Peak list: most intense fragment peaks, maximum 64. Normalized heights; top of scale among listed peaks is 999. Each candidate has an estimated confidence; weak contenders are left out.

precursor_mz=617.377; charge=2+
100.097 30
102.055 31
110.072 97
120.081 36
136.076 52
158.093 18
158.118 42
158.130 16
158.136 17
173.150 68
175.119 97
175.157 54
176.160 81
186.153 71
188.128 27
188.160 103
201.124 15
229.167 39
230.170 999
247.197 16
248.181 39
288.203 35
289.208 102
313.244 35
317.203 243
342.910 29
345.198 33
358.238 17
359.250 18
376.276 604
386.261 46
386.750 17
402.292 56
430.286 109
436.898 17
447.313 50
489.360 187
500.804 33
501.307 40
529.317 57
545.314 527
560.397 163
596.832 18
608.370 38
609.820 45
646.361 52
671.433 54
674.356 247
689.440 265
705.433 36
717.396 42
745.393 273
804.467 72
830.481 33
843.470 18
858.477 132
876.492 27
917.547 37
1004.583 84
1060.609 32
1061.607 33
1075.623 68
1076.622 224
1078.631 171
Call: (+229.16)-SLDEALK(+229.16)
Confidence in the match: fairly confident
Also possible: (+229.16)-SLDEAIK(+229.16) (doubtful)
The sequence fits with Ile and with Leu.
Formula: C49[13C]8H98N10[15N]2O17
Theoretical neutral mass: 1232.7382 Da
Matched intensity: 67%
Bonds covered: 6 of 6
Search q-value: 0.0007
Order not fixed by the main ion series: none
Matched peaks under the best match:
imm. E	102.055
cleaved tag	230.170
a1	289.208
b1	317.203
y1-NH3	359.250
y1	376.276
a2	402.292
b2	430.286
y2	489.360
b3	545.314
y3	560.397
p-H2O 2+	608.370
a4	646.361
y4-H2O	671.433
b4	674.356
y4	689.440
a5	717.396
b5	745.393
y5	804.467
a6	830.481
b6	858.477
y6	917.547

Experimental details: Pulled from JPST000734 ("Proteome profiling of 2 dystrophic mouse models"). The biological source of the sample is Mus musculus. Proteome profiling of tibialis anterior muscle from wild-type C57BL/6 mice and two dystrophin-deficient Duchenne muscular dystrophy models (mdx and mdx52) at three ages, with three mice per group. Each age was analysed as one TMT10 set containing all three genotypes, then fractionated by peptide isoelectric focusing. Muscle cryosections lysed in SDS, filter-aided digestion with trypsin, TMT10plex labelling, IPG-IEF pH 3.7-4.9 peptide fractionation; nanoLC C18 with DMSO/formic acid gradient, Q Exactive data-dependent top-5 HCD. Sample conditions: strain: C57BL/6 background; material: tibialis anterior muscle; health: mixed: healthy and Duchenne muscular dystrophy models; multiplexed genotypes: wild type, mdx, mdx52 (3 mice each); fraction: IEF fraction 39. Protease: trypsin. The instrument was Q Exactive, and the fragmentation method was HCD.